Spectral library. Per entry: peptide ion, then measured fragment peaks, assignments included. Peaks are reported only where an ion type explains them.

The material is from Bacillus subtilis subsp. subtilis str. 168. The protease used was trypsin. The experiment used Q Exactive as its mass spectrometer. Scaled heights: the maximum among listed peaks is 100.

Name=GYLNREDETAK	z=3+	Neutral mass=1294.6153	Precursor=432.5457
ProductMz, relative abundance, ion
129.102, 25, y1-H2O
130.086, 17, y1-NH3
136.076, 98, immonium Y
147.113, 23, y1
193.097, 100, a2
200.139, 3, y2-H2O
218.150, 9, y2
221.092, 13, b2
319.198, 4, y3
334.177, 2, b3
430.231, 1, y4-H2O
448.242, 3, y4
962.452, 12, y8
1057.522, 3, y9-H2O
1075.539, 37, y9
Estimated probability: 99%

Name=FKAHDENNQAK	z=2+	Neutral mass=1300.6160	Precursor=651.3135
ProductMz, relative abundance, ion
110.072, 26, immonium H
120.081, 12, immonium F
129.102, 100, y1-H2O
130.087, 24, y1-NH3
147.113, 29, y1
218.152, 5, y2
276.172, 8, b2
818.369, 13, y7
955.422, 9, y8
1026.459, 13, y9
Estimated probability: 99%

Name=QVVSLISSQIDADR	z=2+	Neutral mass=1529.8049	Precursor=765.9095
ProductMz, relative abundance, ion
101.072, 7, a1
175.119, 58, y1
200.139, 95, a2
210.124, 30, b2-H2O
211.108, 8, b2-NH3
228.135, 60, b2
309.194, 18, b3-H2O
310.176, 14, b3-NH3
327.203, 16, b3
361.184, 21, y3
396.224, 12, b4-H2O
397.209, 14, b4-NH3
476.212, 11, y4
509.305, 7, b5-H2O
804.385, 25, y7
891.419, 100, y8
1004.504, 75, y9
1117.578, 16, y10
1204.615, 64, y11
1303.688, 62, y12
Estimated probability: 99%

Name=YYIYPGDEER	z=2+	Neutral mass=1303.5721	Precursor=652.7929
ProductMz, relative abundance, ion
136.076, 96, immonium Y
175.119, 19, y1
299.139, 100, a2
327.133, 88, b2
433.202, 5, y3
440.216, 5, b3
702.305, 66, y6
865.369, 40, y7
978.450, 36, y8
Estimated probability: 99%

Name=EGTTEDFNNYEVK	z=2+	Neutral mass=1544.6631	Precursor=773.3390
ProductMz, relative abundance, ion
130.086, 44, y1-NH3
147.113, 79, y1
159.076, 54, a2
246.182, 47, y2
371.155, 39, b4-H2O
375.225, 42, y3
766.371, 49, y6
913.440, 75, y7
1028.462, 100, y8
Estimated probability: 99%